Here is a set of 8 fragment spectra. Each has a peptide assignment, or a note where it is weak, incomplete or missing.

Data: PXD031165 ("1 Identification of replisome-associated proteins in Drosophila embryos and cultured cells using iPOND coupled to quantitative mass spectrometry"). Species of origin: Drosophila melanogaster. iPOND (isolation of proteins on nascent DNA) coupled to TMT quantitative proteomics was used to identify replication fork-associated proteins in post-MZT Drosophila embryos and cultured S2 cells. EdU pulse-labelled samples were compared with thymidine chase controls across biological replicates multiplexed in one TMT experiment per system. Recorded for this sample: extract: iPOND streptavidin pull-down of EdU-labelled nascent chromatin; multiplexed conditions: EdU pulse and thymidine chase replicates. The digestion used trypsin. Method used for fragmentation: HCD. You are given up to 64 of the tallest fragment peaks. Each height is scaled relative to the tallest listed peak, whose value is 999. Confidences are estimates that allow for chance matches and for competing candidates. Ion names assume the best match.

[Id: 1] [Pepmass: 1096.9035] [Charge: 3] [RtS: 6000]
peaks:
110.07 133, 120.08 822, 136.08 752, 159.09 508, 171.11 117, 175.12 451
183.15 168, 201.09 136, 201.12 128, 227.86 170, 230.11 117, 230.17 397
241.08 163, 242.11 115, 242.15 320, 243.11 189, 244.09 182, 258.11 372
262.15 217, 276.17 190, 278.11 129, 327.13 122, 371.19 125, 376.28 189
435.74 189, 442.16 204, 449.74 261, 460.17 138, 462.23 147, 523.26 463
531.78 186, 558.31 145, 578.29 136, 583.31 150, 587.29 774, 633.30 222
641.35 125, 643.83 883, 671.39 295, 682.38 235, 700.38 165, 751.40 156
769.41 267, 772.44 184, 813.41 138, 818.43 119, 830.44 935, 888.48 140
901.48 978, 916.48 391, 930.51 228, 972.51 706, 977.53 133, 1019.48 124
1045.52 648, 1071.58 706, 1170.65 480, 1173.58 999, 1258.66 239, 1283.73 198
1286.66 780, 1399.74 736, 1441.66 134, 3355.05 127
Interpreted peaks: [(175.12, "y1 +R"), (276.17, "y2 +T"), (830.44, "y7"), (901.48, "y8 +A"), (972.51, "y9 +A"), (1071.58, "y10 +V"), (1170.65, "y11 +V"), (1283.73, "y12 +L"), (583.31, "b3 +(+229.16)-AEH(+15.99)"), (682.38, "b4 +V"), (769.41, "b5 +S"), (916.48, "b6 +F"), (1045.52, "b7 +E"), (523.26, "b7^2"), (1173.58, "b8 +Q"), (587.29, "b8^2"), (1286.66, "b9 +L"), (643.83, "b9^2"), (1399.74, "b10 +L"), (700.38, "b10^2"), (813.41, "y7-NH3"), (751.40, "b5-H2O"), (449.74, "b6-H2O^2"), (578.29, "b8-H2O^2"), (888.48, "a6"), (1258.66, "a9"), (171.11, "VA internal"), (230.11, "EQ-CO internal"), (242.15, "QL internal"), (244.09, "NE internal"), (258.11, "EQ internal"), (371.19, "EQL internal"), (460.17, "QESD internal"), (110.07, "imm H"), (120.08, "imm F"), (230.17, "cleaved tag")]
Plausible peptides:
1. (+229.16)-AEH(+15.99)VSFEQLLQESDFLVVAAPLTNETR, 70%

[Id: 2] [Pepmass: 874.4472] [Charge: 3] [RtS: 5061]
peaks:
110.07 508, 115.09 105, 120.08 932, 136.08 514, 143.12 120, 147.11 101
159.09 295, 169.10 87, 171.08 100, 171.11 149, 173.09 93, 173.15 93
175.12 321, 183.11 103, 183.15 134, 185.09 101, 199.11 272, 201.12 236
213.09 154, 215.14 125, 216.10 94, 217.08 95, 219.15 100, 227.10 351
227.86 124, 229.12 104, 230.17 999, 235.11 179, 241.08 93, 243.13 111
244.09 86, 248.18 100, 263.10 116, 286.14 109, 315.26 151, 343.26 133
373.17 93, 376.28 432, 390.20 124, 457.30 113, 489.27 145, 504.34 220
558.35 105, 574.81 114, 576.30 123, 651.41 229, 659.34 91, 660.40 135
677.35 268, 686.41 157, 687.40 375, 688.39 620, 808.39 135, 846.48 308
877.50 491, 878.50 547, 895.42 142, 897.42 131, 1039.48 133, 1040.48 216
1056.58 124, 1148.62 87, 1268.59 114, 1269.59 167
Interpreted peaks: [(376.28, "y1 +K(+229.16)"), (504.34, "y2 +Q"), (651.41, "y3 +F"), (877.50, "y5 +PE"), (390.20, "b1 +(+229.16)-C(+57.02)"), (489.27, "b2 +V"), (576.30, "b3 +S"), (677.35, "b4 +T"), (808.39, "b5 +M"), (895.42, "b6 +S"), (1039.48, "b8 +SG"), (659.34, "b4-H2O"), (286.14, "GID internal"), (373.17, "SGID internal"), (120.08, "imm F"), (230.17, "cleaved tag"), (878.50, "y5 iso1"), (1040.48, "b8 iso1")]
Plausible peptides:
1. (+229.16)-C(+57.02)VSTMSSGIDFVDIPEFQK(+229.16) via the M+3 peak, 99%
Modifications: a TMT 6/10/11-plex tag on the N-terminus, carbamidomethylation on C1 and a TMT 6/10/11-plex tag on K19
Bond coverage: 11 of 18
Organism: Drosophila melanogaster

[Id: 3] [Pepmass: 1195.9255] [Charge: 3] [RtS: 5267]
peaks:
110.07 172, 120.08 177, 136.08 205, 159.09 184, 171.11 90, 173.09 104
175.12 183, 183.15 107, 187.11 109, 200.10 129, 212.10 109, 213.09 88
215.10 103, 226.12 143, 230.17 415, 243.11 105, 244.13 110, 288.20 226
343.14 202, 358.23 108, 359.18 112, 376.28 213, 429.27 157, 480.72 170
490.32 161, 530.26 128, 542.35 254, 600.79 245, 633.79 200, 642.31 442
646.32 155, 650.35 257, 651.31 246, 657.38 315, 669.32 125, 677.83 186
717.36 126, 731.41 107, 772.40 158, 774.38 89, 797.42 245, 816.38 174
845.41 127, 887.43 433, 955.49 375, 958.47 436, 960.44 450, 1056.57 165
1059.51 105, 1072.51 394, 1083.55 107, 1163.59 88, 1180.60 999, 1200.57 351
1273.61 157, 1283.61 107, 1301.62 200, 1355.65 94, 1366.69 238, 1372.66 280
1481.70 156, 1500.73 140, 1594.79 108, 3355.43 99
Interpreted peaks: [(376.28, "y1 +K(+229.16)"), (490.32, "y2 +N"), (650.35, "y3 +C(+57.02)"), (797.42, "y4 +F"), (955.49, "y6 +GT"), (1083.55, "y7 +Q"), (1180.60, "y8 +P"), (1366.69, "y9 +W"), (1481.70, "y10 +D"), (1594.79, "y11 +L"), (358.23, "b1 +(+229.16)-Q"), (429.27, "b2 +A"), (542.35, "b3 +I"), (657.38, "b4 +D"), (772.40, "b5 +D"), (887.43, "b6 +D"), (958.47, "b7 +A"), (1072.51, "b8 +N"), (1200.57, "b9 +Q"), (1301.62, "b10 +T"), (1372.66, "b11 +A"), (1500.73, "b12 +Q"), (1283.61, "b10-H2O"), (171.11, "AV internal"), (173.09, "TA internal"), (200.10, "AQ internal"), (226.12, "PQ internal"), (243.11, "NQ internal"), (244.13, "TAA internal"), (120.08, "imm F"), (159.09, "imm W"), (230.17, "cleaved tag")]
Plausible peptides:
1. (+229.16)-QAIDDDANQTAQM(+15.99)TAAVLDWPQGTFC(+57.02)NK(+229.16) via the M+2 peak, 90%
Modifications: a TMT 6/10/11-plex tag on the N-terminus, oxidation on M13, carbamidomethylation on C26 and a TMT 6/10/11-plex tag on K28
Bond coverage: 22 of 27
Organism: Drosophila melanogaster

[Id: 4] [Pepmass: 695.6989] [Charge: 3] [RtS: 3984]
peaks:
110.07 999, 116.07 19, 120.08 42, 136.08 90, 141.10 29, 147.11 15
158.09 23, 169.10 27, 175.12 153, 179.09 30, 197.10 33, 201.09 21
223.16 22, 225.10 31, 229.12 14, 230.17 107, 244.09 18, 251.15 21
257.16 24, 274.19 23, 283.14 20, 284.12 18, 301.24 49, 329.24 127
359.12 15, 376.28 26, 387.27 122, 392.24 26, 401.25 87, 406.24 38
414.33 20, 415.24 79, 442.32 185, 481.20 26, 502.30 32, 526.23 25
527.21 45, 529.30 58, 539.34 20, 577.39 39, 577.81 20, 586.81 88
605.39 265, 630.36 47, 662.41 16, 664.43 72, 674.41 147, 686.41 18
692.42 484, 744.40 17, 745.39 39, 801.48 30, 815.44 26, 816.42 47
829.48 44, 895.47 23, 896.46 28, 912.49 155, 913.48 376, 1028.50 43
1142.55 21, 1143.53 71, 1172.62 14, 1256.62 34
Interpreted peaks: [(175.12, "y1 +R"), (274.19, "y2 +V"), (387.27, "y3 +I"), (502.30, "y4 +D"), (630.36, "y5 +Q"), (745.39, "y6 +N(+0.98)"), (816.42, "y7 +A"), (913.48, "y8 +P"), (1028.50, "y9 +D"), (1143.53, "y10 +D"), (1256.62, "y11 +L"), (329.24, "b1 +(+229.16)-V"), (442.32, "b2 +L"), (605.39, "b3 +Y"), (692.42, "b4 +S"), (829.48, "b5 +H"), (415.24, "b5^2"), (529.30, "b7^2 +LD"), (1172.62, "b8 +D"), (586.81, "b8^2"), (158.09, "y1-NH3"), (257.16, "y2-NH3"), (895.47, "y8-H2O"), (674.41, "b4-H2O"), (406.24, "b5-H2O^2"), (577.81, "b8-H2O^2"), (301.24, "a1"), (414.33, "a2"), (577.39, "a3"), (664.43, "a4"), (801.48, "a5"), (141.10, "PA-CO internal"), (169.10, "PA internal"), (197.10, "SH-CO internal"), (223.16, "HL-CO internal"), (225.10, "SH internal"), (229.12, "LD internal"), (244.09, "N(+0.98)Q internal"), (251.15, "HL internal"), (284.12, "DPA internal"), (359.12, "N(+0.98)QD internal"), (481.20, "HLDD internal"), (527.21, "PAN(+0.98)QD internal"), (110.07, "imm H"), (136.08, "imm Y"), (230.17, "cleaved tag")]
Plausible peptides:
1. (+229.16)-VLYSHLDDPAN(+0.98)QDIVR, 90%
Modifications: a TMT 6/10/11-plex tag on the N-terminus and deamidation on N11
Bond coverage: 15 of 15
Organism: Drosophila melanogaster

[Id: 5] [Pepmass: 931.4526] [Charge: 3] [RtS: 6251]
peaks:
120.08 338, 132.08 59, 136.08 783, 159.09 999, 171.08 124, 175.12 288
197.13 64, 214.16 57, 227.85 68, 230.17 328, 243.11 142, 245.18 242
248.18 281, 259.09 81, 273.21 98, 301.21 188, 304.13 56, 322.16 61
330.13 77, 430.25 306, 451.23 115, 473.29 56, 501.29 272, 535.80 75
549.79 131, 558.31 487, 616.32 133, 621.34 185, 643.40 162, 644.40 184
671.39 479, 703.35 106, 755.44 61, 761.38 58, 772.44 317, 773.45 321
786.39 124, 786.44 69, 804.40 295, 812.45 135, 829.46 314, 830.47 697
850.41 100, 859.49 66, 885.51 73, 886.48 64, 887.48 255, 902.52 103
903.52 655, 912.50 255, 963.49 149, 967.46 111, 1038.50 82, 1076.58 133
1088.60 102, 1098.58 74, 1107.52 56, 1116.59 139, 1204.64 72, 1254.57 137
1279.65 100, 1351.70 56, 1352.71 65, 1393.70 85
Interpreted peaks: [(175.12, "y1 +R"), (451.23, "y3 +FE"), (621.34, "y5 +AV"), (850.41, "y7 +ND"), (963.49, "y8 +L"), (1076.58, "y9 +L"), (1204.64, "y10 +Q"), (1351.70, "y11 +F"), (301.21, "b1 +(+229.16)-A"), (501.29, "b3 +AE"), (616.32, "b4 +D"), (703.35, "b5 +S"), (804.40, "b6 +T"), (967.46, "b7 +Y"), (1038.50, "b8 +A"), (1254.57, "b10 +SE"), (786.39, "b6-H2O"), (1107.52, "b9-H2O"), (273.21, "a1"), (473.29, "a3"), (120.08, "imm F"), (136.08, "imm Y"), (159.09, "imm W"), (230.17, "cleaved tag"), (1352.71, "y11 iso1")]
Plausible peptides:
1. (+229.16)-AAEDSTYASEWFQLLNDAVFER via the M+1 peak, 98%
Modifications: a TMT 6/10/11-plex tag on the N-terminus
Bond coverage: 16 of 21
Organism: Drosophila melanogaster

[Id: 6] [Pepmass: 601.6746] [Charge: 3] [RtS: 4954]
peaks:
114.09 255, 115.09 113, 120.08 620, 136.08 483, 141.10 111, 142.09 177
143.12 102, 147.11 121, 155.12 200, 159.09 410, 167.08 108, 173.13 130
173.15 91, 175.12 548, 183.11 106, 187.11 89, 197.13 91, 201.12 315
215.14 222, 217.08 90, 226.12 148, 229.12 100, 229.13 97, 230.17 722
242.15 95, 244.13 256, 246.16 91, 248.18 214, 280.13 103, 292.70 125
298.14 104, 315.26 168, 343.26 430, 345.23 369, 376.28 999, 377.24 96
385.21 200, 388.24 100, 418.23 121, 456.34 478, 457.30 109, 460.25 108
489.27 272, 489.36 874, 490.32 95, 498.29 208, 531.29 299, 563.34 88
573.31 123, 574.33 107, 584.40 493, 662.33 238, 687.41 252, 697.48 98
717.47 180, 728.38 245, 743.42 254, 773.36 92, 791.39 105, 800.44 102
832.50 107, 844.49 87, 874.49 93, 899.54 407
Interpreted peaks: [(175.12, "y1 +R"), (246.16, "y2 +A"), (345.23, "y3 +V"), (460.25, "y4 +D"), (531.29, "y5 +A"), (662.33, "y6 +M"), (343.26, "b1 +(+229.16)-L"), (456.34, "b2 +L"), (584.40, "b3 +Q"), (697.48, "b4 +L"), (899.54, "b6 +SD"), (229.13, "y2-NH3"), (773.36, "y7-NH3"), (315.26, "a1"), (230.17, "cleaved tag")]
Plausible peptides:
1. (+229.16)-LLQLSDLQMADVAR via the M+1 peak, 99%
Modifications: a TMT 6/10/11-plex tag on the N-terminus
Bond coverage: 11 of 13
Organism: Drosophila melanogaster

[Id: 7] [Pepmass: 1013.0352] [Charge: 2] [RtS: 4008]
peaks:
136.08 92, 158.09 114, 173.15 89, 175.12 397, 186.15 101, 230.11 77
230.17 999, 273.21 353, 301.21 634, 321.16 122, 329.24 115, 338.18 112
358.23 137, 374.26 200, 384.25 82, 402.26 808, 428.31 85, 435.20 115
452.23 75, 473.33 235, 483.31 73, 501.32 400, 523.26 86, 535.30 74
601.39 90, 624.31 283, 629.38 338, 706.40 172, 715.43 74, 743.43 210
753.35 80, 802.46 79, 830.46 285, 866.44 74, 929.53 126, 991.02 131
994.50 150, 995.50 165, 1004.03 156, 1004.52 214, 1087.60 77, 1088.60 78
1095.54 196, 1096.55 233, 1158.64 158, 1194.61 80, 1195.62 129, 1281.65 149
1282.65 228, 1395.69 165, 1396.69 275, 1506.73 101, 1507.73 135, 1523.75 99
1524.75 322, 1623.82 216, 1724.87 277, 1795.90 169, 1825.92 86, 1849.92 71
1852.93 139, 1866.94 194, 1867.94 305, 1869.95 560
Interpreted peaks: [(175.12, "y1 +R"), (338.18, "y2 +Y"), (452.23, "y3 +N"), (523.26, "y4 +A"), (624.31, "y5 +T"), (753.35, "y6 +E"), (866.44, "y7 +L"), (994.50, "y9 +GA"), (1095.54, "y10 +T"), (1194.61, "y11 +V"), (1281.65, "y12 +S"), (1395.69, "y13 +N"), (1523.75, "y14 +Q"), (301.21, "b1 +(+229.16)-A"), (402.26, "b2 +T"), (501.32, "b3 +V"), (629.38, "b4 +Q"), (743.43, "b5 +N"), (830.46, "b6 +S"), (929.53, "b7 +V"), (1087.60, "b9 +TG"), (1158.64, "b10 +A"), (158.09, "y1-NH3"), (321.16, "y2-NH3"), (435.20, "y3-NH3"), (1506.73, "y14-NH3"), (384.25, "b2-H2O"), (483.31, "b3-H2O"), (273.21, "a1"), (374.26, "a2"), (473.33, "a3"), (601.39, "a4"), (715.43, "a5"), (802.46, "a6"), (230.11, "TGA internal"), (136.08, "imm Y"), (230.17, "cleaved tag"), (995.50, "y9 iso1"), (1088.60, "b9 iso1"), (1096.55, "y10 iso1"), (1195.62, "y11 iso1"), (1282.65, "y12 iso1"), (1396.69, "y13 iso1"), (1507.73, "y14-NH3 iso1"), (1524.75, "y14 iso1")]
Plausible peptides:
1. (+229.16)-ATVQNSVTGALETANYR via the M+1 peak, 99%
Modifications: a TMT 6/10/11-plex tag on the N-terminus
Bond coverage: 16 of 16
Organism: Drosophila melanogaster

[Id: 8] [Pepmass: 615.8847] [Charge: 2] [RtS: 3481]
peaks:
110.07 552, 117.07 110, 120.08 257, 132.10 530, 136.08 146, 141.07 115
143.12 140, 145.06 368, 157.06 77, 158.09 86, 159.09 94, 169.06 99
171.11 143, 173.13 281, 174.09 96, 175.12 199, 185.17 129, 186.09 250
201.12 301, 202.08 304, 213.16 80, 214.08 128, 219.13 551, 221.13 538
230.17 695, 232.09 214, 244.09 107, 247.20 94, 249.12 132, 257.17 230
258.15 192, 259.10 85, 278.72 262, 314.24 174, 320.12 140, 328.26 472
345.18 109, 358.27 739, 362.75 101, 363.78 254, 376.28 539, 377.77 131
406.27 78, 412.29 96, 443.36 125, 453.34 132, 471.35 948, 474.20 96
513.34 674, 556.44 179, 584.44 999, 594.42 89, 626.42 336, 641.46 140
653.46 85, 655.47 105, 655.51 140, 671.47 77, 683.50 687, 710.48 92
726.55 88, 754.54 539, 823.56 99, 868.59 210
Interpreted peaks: [(132.10, "y1 +L"), (219.13, "y2 +S"), (471.35, "b2 +K(+229.16)I"), (584.44, "b3 +I"), (683.50, "b4 +V"), (754.54, "b5 +A"), (377.77, "b5^2"), (868.59, "b6 +N"), (201.12, "y2-H2O"), (258.15, "y3-H2O"), (345.18, "y4-H2O"), (453.34, "b2-H2O"), (443.36, "a2"), (556.44, "a3"), (655.51, "a4"), (726.55, "a5"), (214.08, "SGS-H2O internal"), (232.09, "SGS internal"), (259.10, "NSG internal"), (230.17, "cleaved tag")]
Plausible peptides:
1. K(+229.16)IIVANSGSL, 90%
Modifications: a TMT 6/10/11-plex tag on K1
Bond coverage: 7 of 9